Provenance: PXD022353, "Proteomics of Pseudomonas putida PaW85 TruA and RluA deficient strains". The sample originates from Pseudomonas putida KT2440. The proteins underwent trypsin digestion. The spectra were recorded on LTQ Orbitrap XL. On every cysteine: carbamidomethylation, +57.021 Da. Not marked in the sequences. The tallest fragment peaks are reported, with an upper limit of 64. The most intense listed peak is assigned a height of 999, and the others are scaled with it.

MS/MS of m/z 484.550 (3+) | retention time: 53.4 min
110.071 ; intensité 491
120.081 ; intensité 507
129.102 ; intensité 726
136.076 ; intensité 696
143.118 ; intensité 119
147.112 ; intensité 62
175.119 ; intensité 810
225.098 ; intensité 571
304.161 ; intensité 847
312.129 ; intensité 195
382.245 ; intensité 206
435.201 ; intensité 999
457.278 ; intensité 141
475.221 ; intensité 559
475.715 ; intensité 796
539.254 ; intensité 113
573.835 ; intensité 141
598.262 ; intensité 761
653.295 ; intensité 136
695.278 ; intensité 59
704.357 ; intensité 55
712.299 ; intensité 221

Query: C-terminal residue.
Arginine, i.e. R.

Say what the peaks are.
[(175.119, "y1+ +R"), (304.161, "y2+ +E"), (435.201, "y3+ +M"), (598.262, "y4+ +Y"), (712.299, "y5+ +N"), (225.098, "b2+ +SH"), (312.129, "b3+ +S"), (539.254, "b6+ +IGG"), (653.295, "b7+ +N"), (695.278, "y5-NH3+"), (110.071, "imm. H"), (136.076, "imm. Y")]

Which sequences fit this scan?
  SHSIGGNSNYMER (99%)

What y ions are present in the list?
y1, y2, y3, y4 and y5.

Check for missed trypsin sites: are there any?
None.

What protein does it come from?
Putative phosphoenolpyruvate synthase regulatory protein (PP_2081, Q88L54), residues 112 to 124.

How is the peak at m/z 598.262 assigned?
The signal at m/z 598.262 corresponds to y4+, namely the last 4 residues (YMER), charge 1+.